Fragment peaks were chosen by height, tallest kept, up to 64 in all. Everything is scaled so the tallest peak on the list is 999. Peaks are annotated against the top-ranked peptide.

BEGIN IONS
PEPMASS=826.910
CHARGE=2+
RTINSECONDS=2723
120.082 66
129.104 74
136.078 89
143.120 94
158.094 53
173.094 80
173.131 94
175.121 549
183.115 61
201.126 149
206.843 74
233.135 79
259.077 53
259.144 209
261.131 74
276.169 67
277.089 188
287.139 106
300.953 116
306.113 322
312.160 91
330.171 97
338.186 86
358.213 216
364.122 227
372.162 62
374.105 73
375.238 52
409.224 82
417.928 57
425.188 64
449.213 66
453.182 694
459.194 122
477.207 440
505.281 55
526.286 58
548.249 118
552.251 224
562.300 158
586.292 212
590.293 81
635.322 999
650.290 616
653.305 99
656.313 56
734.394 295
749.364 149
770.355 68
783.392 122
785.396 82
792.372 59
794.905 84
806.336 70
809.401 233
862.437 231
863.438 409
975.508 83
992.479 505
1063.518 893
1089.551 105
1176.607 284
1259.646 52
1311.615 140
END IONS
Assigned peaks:
m/z 175.121: y1+ +R
m/z 338.186: y2+ +Y
m/z 409.224: y3+ +A
m/z 635.322: y5+ +PE
m/z 734.394: y6+ +V
m/z 863.438: y7+ +E
m/z 992.479: y8+ +E
m/z 1063.518: y9+ +A
m/z 1176.607: y10+ +I
m/z 201.126: b2+ +IS
m/z 330.171: b3+ +E
m/z 477.207: b4+ +M[+15.9949]
m/z 590.293: b5+ +I
m/z 158.094: y1-NH3+
m/z 1259.646: y11-CH4SO+
m/z 183.115: b2-H2O+
m/z 312.160: b3-H2O+
m/z 459.194: b4-H2O+
m/z 173.131: a2+
m/z 449.213: a4+
m/z 562.300: a5+
m/z 794.905: precursor-CH4SO++
m/z 233.135: internal M[+15.9949]I-CO
m/z 259.077: internal EM[+15.9949]-H2O
m/z 261.131: internal M[+15.9949]I
m/z 277.089: internal EM[+15.9949]
m/z 364.122: internal SEM[+15.9949]
m/z 136.078: Y immonium
Putative peptide: ISEM[+15.9949]IAEEVPEAYR
Match probability: 99%
Elemental formula: C71H113N17O26S
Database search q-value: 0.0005
Order not shown by the fragments: I1-S2, P10-E11

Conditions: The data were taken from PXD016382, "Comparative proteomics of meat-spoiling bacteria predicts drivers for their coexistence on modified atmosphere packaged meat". The sample: material: bacterial cells; medium: meat simulation medium; time: exponential growth phase. The protease here was trypsin. Instrument: Q Exactive HF-X, HCD.